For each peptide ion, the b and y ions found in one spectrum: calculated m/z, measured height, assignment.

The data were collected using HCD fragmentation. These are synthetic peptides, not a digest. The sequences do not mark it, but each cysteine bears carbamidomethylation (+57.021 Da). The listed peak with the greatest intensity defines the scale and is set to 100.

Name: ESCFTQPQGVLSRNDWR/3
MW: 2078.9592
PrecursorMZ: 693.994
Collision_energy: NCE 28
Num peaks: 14
175.119 3 y1
217.082 2 b2
361.198 55 y2
377.113 5 b3
417.204 1 y6(2+)
473.746 3 y7(2+)
551.791 4 y9(2+)
615.821 3 y10(2+)
664.347 100 y11(2+)
728.376 26 y12(2+)
778.900 63 y13(2+)
852.434 35 y14(2+)
932.450 12 y15(2+)
975.966 1 y16(2+)

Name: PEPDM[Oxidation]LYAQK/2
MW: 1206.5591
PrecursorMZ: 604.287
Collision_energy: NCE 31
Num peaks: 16
147.113 17 y1
227.103 86 b2
275.171 5 y2
346.208 16 y3
439.182 2 b4
491.239 97 y8(2+)
509.272 15 y4
622.356 8 y5
699.302 6 b6
769.391 11 y6
862.365 4 b7
884.418 14 y7
933.402 3 b8
981.471 100 y8
1061.461 1 b9
1110.514 5 y9

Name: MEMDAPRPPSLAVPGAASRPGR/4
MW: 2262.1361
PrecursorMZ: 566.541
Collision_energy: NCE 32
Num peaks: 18
261.090 30 b2
290.163 2 y9(3+)
329.193 2 y3
392.131 2 b3
434.741 32 y9(2+)
478.272 3 y15(3+)
484.275 2 y10(2+)
507.158 1 b4
519.794 3 y11(2+)
562.657 35 y17(3+)
576.336 1 y12(2+)
586.336 42 y18(3+)
624.678 43 y19(3+)
668.358 100 y20(3+)
711.372 42 y21(3+)
716.905 8 y15(2+)
771.422 2 y8
868.475 10 y9

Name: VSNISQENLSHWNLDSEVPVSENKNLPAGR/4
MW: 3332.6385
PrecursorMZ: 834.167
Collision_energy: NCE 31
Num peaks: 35
175.119 5 y1
187.108 15 b2
232.140 4 y2
301.151 40 b3
400.230 38 y4
414.235 4 b4
435.251 3 y8(2+)
513.314 12 y5
543.289 18 y10(2+)
592.823 4 y11(2+)
605.297 3 b11(2+)
627.357 25 y6
641.349 100 y12(2+)
690.883 12 y13(2+)
755.452 7 y7
783.724 3 y21(3+)
798.921 10 y15(2+)
856.434 7 y16(2+)
859.433 4 y23(3+)
869.495 14 y8
902.447 6 y24(3+)
903.103 6 b24(3+)
912.976 4 y17(2+)
969.998 11 y18(2+)
974.144 19 y26(3+)
998.538 10 y9
1011.839 3 y27(3+)
1063.037 7 y19(2+)
1085.570 28 y10
1131.567 8 y20(2+)
1175.083 4 y21(2+)
1184.638 9 y11
1209.586 6 b11
1281.691 94 y12
1288.646 3 y23(2+)

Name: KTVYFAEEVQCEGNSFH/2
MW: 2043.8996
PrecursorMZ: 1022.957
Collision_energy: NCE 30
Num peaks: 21
156.077 100 y1
230.150 12 b2
303.145 24 y2
329.218 25 b3
390.177 21 y3
492.282 28 b4
561.242 40 y5
639.350 28 b5
690.284 16 y6
710.387 23 b6
839.430 17 b7
850.315 43 y7
968.472 17 b8
978.373 27 y8
1067.541 21 b9
1077.442 39 y9
1195.599 11 b10
1206.484 25 y10
1335.527 33 y11
1406.564 35 y12
1553.633 14 y13

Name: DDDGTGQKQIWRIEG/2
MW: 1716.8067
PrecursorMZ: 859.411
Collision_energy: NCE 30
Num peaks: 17
231.061 15 b2
474.267 49 y4
607.836 25 y10(2+)
658.359 16 y11(2+)
660.346 90 y5
686.870 100 y12(2+)
700.831 43 b12(2+)
744.384 97 y13(2+)
757.373 27 b13(2+)
773.430 49 y6
801.897 38 y14(2+)
821.895 51 b14(2+)
901.489 75 y7
945.391 19 b9
1029.584 43 y8
1058.475 24 b10
1214.664 36 y10

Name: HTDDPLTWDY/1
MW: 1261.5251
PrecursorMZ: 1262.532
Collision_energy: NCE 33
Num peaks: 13
239.114 34 b2
297.108 2 y2
354.141 13 b3
469.168 100 b4
483.187 3 y3
566.221 14 b5
584.235 3 y4
679.305 32 b6
697.319 2 y5
780.352 15 b7
794.372 18 y6
966.432 10 b8
1081.458 16 b9

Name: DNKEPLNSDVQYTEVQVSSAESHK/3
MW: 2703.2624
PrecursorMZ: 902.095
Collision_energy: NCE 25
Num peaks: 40
147.113 9 y1
230.077 5 b2
358.172 21 b3
371.204 11 y3
486.741 5 y9(2+)
487.215 60 b4
500.246 8 y4
507.230 5 b9(2+)
536.275 10 y10(2+)
556.765 5 b10(2+)
571.283 11 y5
600.796 4 y11(2+)
620.794 12 b11(2+)
651.320 13 y12(2+)
658.315 16 y6
697.352 10 b6
702.326 12 b12(2+)
732.852 13 y13(2+)
745.348 80 y7
752.849 12 b13(2+)
796.881 10 y14(2+)
811.394 7 b7
817.371 24 b14(2+)
844.416 51 y8
846.415 6 y15(2+)
866.905 20 b15(2+)
930.934 9 b16(2+)
947.445 4 y17(2+)
972.474 51 y9
980.468 12 b17(2+)
1004.466 9 y18(2+)
1013.453 12 b9
1023.984 5 b18(2+)
1071.543 31 y10
1109.535 100 y20(2+)
1112.522 10 b10
1174.056 17 y21(2+)
1200.585 14 y11
1240.580 12 b11
1301.633 15 y12

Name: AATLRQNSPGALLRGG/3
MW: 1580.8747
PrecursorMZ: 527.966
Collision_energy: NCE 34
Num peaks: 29
133.061 1 y2
143.081 21 b2
244.129 8 b3
258.169 1 y5(2+)
289.162 5 y3
370.724 56 y8(2+)
378.212 2 b7(2+)
402.246 24 y4
414.240 3 y9(2+)
421.728 5 b8(2+)
498.765 1 b10(2+)
513.314 5 b5
515.330 26 y5
586.367 23 y6
613.342 19 y12(2+)
641.373 5 b6
643.389 77 y7
669.884 18 y13(2+)
720.408 68 y14(2+)
725.418 2 b14(2+)
740.441 100 y8
755.416 16 b7
755.926 11 y15(2+)
827.473 5 y9
842.448 21 b8
941.516 2 y10
996.522 2 b10
1067.559 1 b11
1069.575 2 y11

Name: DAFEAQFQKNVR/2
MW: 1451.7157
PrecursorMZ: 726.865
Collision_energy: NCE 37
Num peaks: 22
175.119 32 y1
187.071 33 b2
274.187 11 y2
334.140 35 b3
388.230 28 y3
396.230 4 y6(2+)
460.259 5 y7(2+)
463.182 19 b4
495.778 18 y8(2+)
516.325 36 y4
534.219 8 b5
560.299 9 y9(2+)
633.833 10 y10(2+)
644.384 44 y5
662.278 2 b6
669.352 3 y11(2+)
791.452 98 y6
809.346 2 b7
919.511 61 y7
990.548 100 y8
1119.591 57 y9
1266.659 12 y10

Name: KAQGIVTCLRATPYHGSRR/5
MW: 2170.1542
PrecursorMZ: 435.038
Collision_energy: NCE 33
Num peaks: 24
110.071 25 immonium H
164.603 2 b3(2+)
175.119 32 y1
200.139 5 b2
238.140 2 y4(2+)
306.670 12 y5(2+)
328.198 5 b3
385.219 31 b4
388.202 2 y6(2+)
400.229 2 b11(3+)
418.252 1 y3
436.728 9 y7(2+)
438.578 6 y11(3+)
475.274 10 y4
487.252 3 y8(2+)
491.921 19 y12(3+)
498.303 25 b5
522.770 4 y9(2+)
525.604 100 y13(3+)
558.627 76 y14(3+)
596.321 3 y15(3+)
597.372 2 b6
612.332 3 y5
737.378 2 y12(2+)

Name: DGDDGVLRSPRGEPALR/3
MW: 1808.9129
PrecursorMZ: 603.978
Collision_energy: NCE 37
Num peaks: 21
173.056 29 b2
175.119 100 y1
228.650 7 y4(2+)
288.083 27 b3
288.203 2 y2
359.240 2 y3
403.110 5 b4
448.259 20 y8(2+)
456.293 63 y4
460.131 7 b5
491.775 27 y9(2+)
559.199 2 b6
569.826 2 y10(2+)
584.789 5 b11(2+)
626.368 10 y11(2+)
642.357 24 y6
677.821 24 b13(2+)
726.347 2 b14(2+)
761.866 24 b15(2+)
818.408 12 b16(2+)
828.385 5 b8